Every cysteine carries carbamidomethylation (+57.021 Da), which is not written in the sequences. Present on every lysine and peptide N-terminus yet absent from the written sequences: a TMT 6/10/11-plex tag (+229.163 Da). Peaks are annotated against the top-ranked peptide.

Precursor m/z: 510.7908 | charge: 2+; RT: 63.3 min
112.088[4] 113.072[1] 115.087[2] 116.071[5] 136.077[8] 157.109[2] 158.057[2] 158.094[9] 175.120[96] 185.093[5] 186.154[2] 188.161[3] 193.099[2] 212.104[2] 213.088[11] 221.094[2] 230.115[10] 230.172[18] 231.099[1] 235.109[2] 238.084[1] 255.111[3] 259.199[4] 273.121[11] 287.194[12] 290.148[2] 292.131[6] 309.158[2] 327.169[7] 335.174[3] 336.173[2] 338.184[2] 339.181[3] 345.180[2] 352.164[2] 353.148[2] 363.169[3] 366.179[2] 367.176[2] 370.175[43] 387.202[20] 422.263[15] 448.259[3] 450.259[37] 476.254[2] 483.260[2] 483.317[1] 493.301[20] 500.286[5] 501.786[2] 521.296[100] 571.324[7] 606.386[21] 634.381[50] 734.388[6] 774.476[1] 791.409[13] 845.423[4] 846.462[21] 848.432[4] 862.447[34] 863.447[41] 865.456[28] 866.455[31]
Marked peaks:
175.120  y1 +R
290.148  y2 +D
387.202  y3 +P
500.286  y4 +I
571.324  y5 +A
734.388  y6 +Y
287.194  b1 +G
450.259  b2 +Y
521.296  b3 +A
634.381  b4 +I
846.462  b6 +PD
157.109  y1-H2O
158.094  y1-NH3
273.121  y2-NH3
370.175  y3-NH3
483.260  y4-NH3
259.199  a1
422.263  a2
493.301  a3
606.386  a4
501.786  precursor-H2O++
185.093  PD-CO internal
213.088  PD internal
235.109  YA internal
112.088  imm R-NH3
136.077  imm Y
230.172  intact tag
Sequences that fit: {"GYAIPDR": "99%"}
PTMs: only the fixed ones | Elemental formula: C43[13C]4H74N11[15N]O13 | Error: +6.6 ppm | Bonds covered: 6 of 6 | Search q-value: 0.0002 | Species: Desulfitobacterium hafniense | Order taken from the database: none

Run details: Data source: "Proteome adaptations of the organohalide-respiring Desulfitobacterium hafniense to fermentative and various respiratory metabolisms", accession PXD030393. The sample analysed here came from Desulfitobacterium hafniense DCB-2. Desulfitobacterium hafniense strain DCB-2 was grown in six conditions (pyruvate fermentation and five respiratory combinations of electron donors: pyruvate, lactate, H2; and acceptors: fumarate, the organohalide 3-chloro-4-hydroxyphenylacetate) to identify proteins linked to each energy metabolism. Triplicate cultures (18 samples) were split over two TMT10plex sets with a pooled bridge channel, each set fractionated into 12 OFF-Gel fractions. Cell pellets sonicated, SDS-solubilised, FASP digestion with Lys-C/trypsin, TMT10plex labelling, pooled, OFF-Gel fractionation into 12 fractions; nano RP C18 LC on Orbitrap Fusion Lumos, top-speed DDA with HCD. Recorded for this sample: strain: DCB-2; material: cells; extract: OFF-Gel peptide fraction; fraction: 07. The peptides come from proteins digested with trypsin. The measurements used Orbitrap Fusion Lumos as the mass spectrometer and HCD for fragmentation.